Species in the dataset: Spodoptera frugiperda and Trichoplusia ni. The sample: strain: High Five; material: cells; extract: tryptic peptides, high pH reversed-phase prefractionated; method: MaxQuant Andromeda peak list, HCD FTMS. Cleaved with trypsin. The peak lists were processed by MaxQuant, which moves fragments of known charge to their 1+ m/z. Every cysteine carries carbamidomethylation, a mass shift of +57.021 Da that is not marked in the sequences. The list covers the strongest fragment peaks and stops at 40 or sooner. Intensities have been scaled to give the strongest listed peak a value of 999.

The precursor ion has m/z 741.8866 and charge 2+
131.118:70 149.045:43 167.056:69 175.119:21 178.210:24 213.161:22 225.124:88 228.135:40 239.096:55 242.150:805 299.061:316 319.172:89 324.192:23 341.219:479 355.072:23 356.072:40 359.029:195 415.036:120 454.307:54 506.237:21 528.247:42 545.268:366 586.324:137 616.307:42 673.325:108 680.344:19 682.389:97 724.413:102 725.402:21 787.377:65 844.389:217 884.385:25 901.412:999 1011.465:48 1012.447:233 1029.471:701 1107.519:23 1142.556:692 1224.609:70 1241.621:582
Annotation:
  901.412 y10
  242.150 b2
  1029.471 y11
  1142.556 y12
  1241.621 y13
  341.219 b3
  545.268 y5
  1012.447 y11-NH3
  844.389 y9
  673.325 y7
  319.172 y3
  225.124 b2-NH3
  454.307 b4
  1011.465 y11-H2O
  528.247 y5-NH3
  616.307 y6
  228.135 internal QV
  884.385 y10-NH3
  324.192 b3-NH3
  213.161 internal VL
  506.237 y11-H2O^2+
  175.119 y1
Putative peptide: IQVLQGGNGAPESGR [0.99]
PTMs: none
Calculated mass: 1481.7587 Da
Mass error: -0.0 ppm
Intensity explained: 79%
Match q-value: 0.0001
Species: Trichoplusia ni